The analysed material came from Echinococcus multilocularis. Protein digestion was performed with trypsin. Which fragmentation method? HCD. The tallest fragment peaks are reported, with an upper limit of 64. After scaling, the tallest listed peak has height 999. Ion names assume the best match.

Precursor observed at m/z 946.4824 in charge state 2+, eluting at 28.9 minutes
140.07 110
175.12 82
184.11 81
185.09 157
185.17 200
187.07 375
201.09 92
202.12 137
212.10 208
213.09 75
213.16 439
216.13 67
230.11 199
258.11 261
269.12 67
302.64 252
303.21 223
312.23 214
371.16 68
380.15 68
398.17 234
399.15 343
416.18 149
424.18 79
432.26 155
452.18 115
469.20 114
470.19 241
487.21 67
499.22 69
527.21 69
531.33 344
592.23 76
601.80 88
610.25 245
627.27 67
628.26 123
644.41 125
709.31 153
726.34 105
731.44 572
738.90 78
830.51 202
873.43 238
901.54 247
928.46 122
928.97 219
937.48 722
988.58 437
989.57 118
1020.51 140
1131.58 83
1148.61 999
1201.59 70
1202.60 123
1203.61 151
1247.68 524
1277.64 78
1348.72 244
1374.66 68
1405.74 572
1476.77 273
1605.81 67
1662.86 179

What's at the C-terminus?
Lysine, symbol K.

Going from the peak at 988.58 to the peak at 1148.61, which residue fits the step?
The match is cysteine (C) with carbamidomethylation: gap 160.03, residue mass 160.03.

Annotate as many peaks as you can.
{"int(IV-CO)": 185.17, "int(GE)": 187.07, "int(EA)": 201.09, "a2": 202.12, "b2-H2O": 212.10, "b2-NH3": 213.09, "int(IV)": 213.16, "b2": 230.11, "int(GEA)": 258.11, "b3-H2O": 269.12, "y2": 303.21, "b4-H2O": 398.17, "b4-NH3": 399.15, "b4": 416.18, "y3": 432.26, "b5-H2O": 469.20, "b5-NH3": 470.19, "b5": 487.21, "b6-NH3": 527.21, "y4": 531.33, "b7-H2O": 627.27, "b7-NH3": 628.26, "y5": 644.41, "b8-H2O": 726.34, "y6": 731.44, "y14++": 738.90, "y7": 830.51, "b17++": 873.43, "y8": 901.54, "p-H2O++": 937.48, "y9": 988.58, "y10-NH3": 1131.58, "y10": 1148.61, "y11": 1247.68, "y12": 1348.72, "y13": 1405.74, "y14": 1476.77, "y15": 1605.81, "y16": 1662.86}

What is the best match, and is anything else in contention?
QTGEAGTVC(cam)SAVSIVERK, near certain

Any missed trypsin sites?
The number of missed sites is 1: after R17.

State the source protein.
Succinate--CoA ligase [ADP-forming] subunit beta, mitochondrial (EmuJ_000519200, A0A068XZR5), residues 118 to 135.